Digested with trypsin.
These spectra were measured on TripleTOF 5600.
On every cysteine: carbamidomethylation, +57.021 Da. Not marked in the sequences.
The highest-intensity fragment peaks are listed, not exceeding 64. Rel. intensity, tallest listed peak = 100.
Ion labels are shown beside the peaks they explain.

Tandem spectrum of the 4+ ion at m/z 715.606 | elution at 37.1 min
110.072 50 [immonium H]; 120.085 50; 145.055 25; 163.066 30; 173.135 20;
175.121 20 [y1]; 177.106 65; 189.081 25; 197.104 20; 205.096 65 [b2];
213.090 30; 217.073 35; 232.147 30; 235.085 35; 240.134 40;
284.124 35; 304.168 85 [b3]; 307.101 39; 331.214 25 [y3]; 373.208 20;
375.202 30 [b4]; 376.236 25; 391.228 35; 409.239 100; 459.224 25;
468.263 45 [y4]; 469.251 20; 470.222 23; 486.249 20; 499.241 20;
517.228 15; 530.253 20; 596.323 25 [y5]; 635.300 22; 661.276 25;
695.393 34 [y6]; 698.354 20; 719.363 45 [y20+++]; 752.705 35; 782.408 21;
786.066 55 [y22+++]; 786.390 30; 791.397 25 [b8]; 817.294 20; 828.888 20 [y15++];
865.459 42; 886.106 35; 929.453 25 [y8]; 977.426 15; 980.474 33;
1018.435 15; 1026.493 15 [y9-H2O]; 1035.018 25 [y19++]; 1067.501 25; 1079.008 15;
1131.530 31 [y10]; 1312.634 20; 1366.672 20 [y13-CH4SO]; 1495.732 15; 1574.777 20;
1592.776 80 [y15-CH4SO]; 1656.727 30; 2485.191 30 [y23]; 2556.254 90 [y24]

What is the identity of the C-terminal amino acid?
Arginine [R].

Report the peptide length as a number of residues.
Length: 27 residues.

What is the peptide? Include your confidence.
GFVAETVSGVQKPEADLSDM[Oxidation]SVQHVGR - very high

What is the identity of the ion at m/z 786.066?
The m/z 786.066 peak is y22+++, meaning the last 22 residues (TVSGVQKPEADLSDMSVQHVGR), charge 3+.

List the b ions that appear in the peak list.
b2, b3, b4 and b8.

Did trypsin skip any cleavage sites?
There are none.